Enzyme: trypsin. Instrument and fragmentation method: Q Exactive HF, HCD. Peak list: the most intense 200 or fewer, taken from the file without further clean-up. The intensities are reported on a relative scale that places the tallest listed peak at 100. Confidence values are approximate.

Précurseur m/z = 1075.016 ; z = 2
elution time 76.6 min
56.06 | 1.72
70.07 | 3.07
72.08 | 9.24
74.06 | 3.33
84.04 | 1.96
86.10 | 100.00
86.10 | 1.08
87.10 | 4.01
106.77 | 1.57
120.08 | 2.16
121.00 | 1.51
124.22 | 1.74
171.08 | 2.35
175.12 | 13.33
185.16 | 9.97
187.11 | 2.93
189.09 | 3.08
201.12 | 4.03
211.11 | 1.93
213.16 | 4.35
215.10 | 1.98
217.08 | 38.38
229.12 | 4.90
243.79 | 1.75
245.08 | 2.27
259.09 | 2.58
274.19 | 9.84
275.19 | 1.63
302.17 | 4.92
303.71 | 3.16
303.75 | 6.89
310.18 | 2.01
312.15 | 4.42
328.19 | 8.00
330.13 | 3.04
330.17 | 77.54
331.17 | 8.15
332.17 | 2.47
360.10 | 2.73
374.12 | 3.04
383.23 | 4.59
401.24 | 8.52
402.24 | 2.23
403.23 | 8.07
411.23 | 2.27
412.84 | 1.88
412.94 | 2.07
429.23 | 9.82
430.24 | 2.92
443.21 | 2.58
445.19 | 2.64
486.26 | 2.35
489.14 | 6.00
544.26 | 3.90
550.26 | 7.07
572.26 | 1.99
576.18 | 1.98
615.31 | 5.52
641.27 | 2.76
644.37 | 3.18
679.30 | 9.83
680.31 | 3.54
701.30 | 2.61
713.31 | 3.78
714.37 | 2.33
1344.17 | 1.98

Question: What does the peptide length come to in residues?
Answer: 18 residues long.

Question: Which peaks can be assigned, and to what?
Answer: 175.12 y1 +R | 274.19 y2 +V | 403.23 y3 +E | 550.26 y4 +M[Oxidation] | 679.30 y5 +E | 217.08 b2 +TD | 330.17 b3 +L | 429.23 b4 +V | 544.26 b5 +D | 486.26 y4-CH4SO | 615.31 y5-CH4SO | 312.15 b3-H2O | 411.23 b4-H2O | 641.27 b6-H2O | 74.06 a1 | 189.09 a2 | 302.17 a3 | 401.24 a4 | 185.16 internal LV-CO | 187.11 internal VD-CO | 201.12 internal DL-CO | 213.16 internal LV | 215.10 internal VD | 229.12 internal DL | 245.08 internal DE | 259.09 internal EE | 328.19 internal DLV | 330.13 internal VDD | 360.10 internal DDE | 374.12 internal DEE | 443.21 internal DLVD | 489.14 internal DDEE | 72.08 imm. V | 84.04 imm. E-H2O | 86.10 imm. L/I | 87.10 imm. L/I isotope | 275.19 y2 isotope | 331.17 b3 isotope | 332.17 b3 2nd isotope | 680.31 y5 isotope

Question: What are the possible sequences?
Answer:
- TDLVDDEELIDLVEM[Oxidation]EVR - 0.99